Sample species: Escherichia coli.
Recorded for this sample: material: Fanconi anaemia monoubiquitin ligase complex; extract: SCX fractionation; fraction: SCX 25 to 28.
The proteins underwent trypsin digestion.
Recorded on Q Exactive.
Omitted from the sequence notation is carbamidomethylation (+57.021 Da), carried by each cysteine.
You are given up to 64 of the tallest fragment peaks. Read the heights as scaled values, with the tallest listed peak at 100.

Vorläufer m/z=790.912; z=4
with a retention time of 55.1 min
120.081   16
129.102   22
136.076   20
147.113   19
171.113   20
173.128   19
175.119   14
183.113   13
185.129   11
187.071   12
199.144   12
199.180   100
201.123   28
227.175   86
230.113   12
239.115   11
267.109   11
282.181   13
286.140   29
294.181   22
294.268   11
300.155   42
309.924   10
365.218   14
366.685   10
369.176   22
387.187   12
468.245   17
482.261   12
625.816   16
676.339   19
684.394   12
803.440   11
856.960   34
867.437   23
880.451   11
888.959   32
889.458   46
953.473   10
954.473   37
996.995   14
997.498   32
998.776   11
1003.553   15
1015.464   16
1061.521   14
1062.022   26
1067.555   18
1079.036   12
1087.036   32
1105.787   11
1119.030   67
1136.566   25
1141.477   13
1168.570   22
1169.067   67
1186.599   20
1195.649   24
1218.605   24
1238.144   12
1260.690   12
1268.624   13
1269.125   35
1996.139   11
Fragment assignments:
* 175.119 = y1+
* 867.437 = y7+
* 954.473 = y8+
* 1067.555 = y9+
* 1195.649 = y10+
* 888.959 = y15++
* 953.473 = y16++
* 996.995 = y17++
* 1061.521 = y18++
* 1119.030 = y19++
* 1168.570 = y20++
* 1268.624 = y22++
* 227.175 = b2+
* 803.440 = y7-CH4SO+
* 1003.553 = y9-CH4SO+
* 1260.690 = y11-CH4SO+
* 856.960 = y15-CH4SO++
* 880.451 = y15-NH3++
* 1087.036 = y19-CH4SO++
* 1136.566 = y20-CH4SO++
* 1238.144 = b23-NH3++
* 199.180 = a2+
* 286.140 = GEV internal
* 300.155 = IGE internal
* 387.187 = GEVT internal
* 120.081 = immonium F
* 136.076 = immonium Y
* 889.458 = y15++ isotope
* 997.498 = y17++ isotope
* 1062.022 = y18++ isotope
* 1269.125 = y22++ isotope
What it could be:
- ILIGEVTVVDESEPFAHEKLSPTLAM[+15.9949]YR (90%)
Modified residues: oxidation on M26 | Molecular formula: C142H226N34O45S | Theoretical neutral mass: 3159.6162 Da | Bonds covered: 13 of 27 | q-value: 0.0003 | Protein: Bifunctional aldehyde-alcohol dehydrogenase AdhE (adhE, P0A9Q8) | Location: 318-345 | Taxon: Escherichia coli | Neutral mass: 3159.619 Da